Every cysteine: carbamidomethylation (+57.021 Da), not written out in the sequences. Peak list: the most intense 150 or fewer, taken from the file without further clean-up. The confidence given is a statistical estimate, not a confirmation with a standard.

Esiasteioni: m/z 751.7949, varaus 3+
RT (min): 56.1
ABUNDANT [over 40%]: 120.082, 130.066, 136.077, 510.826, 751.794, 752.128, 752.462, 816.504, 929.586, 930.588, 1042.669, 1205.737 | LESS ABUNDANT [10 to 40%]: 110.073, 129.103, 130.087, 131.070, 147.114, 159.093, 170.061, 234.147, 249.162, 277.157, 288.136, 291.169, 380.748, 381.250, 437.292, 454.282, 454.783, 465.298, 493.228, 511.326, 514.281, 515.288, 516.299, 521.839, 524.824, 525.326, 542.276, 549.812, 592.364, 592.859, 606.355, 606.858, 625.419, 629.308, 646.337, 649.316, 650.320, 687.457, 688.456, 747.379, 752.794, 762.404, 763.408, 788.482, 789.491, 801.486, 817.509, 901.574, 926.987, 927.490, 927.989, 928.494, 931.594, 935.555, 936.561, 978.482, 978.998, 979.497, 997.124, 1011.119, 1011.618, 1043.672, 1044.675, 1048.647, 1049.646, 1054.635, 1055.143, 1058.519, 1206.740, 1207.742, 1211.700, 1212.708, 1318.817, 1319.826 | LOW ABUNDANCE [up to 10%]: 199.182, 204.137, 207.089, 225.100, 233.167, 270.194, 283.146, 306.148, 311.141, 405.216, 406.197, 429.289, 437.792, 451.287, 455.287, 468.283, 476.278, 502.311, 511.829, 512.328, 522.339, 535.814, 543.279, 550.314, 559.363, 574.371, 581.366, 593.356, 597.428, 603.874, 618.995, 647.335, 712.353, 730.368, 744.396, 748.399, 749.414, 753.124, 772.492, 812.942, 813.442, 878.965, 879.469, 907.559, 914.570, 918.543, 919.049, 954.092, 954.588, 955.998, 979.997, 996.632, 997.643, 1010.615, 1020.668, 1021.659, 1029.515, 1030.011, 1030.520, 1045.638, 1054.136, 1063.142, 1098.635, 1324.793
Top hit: RLKNLYFLYLIELRALSK
Probability correct: 99%
PTMs: none; Elemental formula: C108H177N27O25; Intensity explained: 51%; Backbone bonds with an ion: 12 of 17; Precursor neutral mass: 2252.363 Da
Peak identities: 147.114 y1, 234.147 y2, 574.371 y5, 687.457 y6, 816.504 y7, 929.586 y8, 465.298 y8²⁺, 1042.669 y9, 521.839 y9²⁺, 1205.737 y10, 1318.817 y11, 270.194 b2, 625.419 b5, 788.482 b6, 935.555 b7, 468.283 b7²⁺, 1048.647 b8, 524.824 b8²⁺, 1211.700 b9, 606.355 b9²⁺, 1324.793 b10, 1010.615 b16²⁺, 1054.136 b17²⁺, 129.103 y1-H2O, 130.087 y1-NH3, 597.428 a5, 907.559 a7, 751.794 prec³⁺, 120.082 immonium F, 136.077 immonium Y, 522.339 y9²⁺ M+1, 525.326 b8²⁺ M+1, 606.858 b9²⁺ M+1, 688.456 y6 M+1, 752.128 prec³⁺ M+1, 752.462 prec³⁺ M+2, 752.794 prec³⁺ M+3, 789.491 b6 M+1, 817.509 y7 M+1, 930.588 y8 M+1, 931.594 y8 M+2, 936.561 b7 M+1, 1011.119 b16²⁺ M+1, 1011.618 b16²⁺ M+2, 1043.672 y9 M+1, 1044.675 y9 M+2, 1049.646 b8 M+1, 1054.635 b17²⁺ M+1, 1055.143 b17²⁺ M+2, 1206.740 y10 M+1, 1207.742 y10 M+2, 1212.708 b9 M+1, 1319.826 y11 M+1

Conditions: Taxonomy: Homo sapiens. Digestion protease: trypsin. Method used for fragmentation: HCD.